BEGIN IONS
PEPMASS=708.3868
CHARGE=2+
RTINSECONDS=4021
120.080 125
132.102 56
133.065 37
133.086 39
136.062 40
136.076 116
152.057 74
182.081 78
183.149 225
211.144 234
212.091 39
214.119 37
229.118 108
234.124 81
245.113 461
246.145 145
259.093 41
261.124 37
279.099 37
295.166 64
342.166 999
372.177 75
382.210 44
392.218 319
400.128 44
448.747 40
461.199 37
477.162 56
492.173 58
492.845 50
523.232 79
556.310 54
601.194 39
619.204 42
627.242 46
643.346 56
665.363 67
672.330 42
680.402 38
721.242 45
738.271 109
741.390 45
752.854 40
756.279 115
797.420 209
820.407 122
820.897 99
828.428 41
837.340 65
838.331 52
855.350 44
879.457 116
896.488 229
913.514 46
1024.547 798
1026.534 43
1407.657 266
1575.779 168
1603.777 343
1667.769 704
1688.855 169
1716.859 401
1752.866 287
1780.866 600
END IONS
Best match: YPVPVSPGVQPLY, near certain
PTMs: none | Chemical formula: C69H102N14O18 | Calculated mass: 1414.7497 Da | Mass error: +6.6 ppm | Cleavages seen: 8 of 12 | Protein: Ataxin-2 (ATXN2, Q99700) | Protein's organism: Homo sapiens | Neutral mass: 1414.759 Da
Annotated peaks:
- b10, 1024.547
- y3, 392.218
- b9, 896.488
- b8, 797.420
- imm(Y), 136.076
- y1, 182.081
- y2, 295.166
- b6, 643.346
- b5, 556.310
- internal-PGVQ, 382.210
- b2, 261.124

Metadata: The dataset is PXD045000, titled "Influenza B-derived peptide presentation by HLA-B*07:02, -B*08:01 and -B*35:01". The sample under study is from Homo sapiens. Conditions of this sample: strain: C1R.B*35:01; material: B-lymphoblastoid cells; genotype: transfected with HLA-B*35:01; treatment: uninfected; extract: HLA class I peptides immunopurified with W6/32 antibody; fraction: pool 3. Which protease was used? None; the peptides were measured undigested. The instrument used was Q Exactive.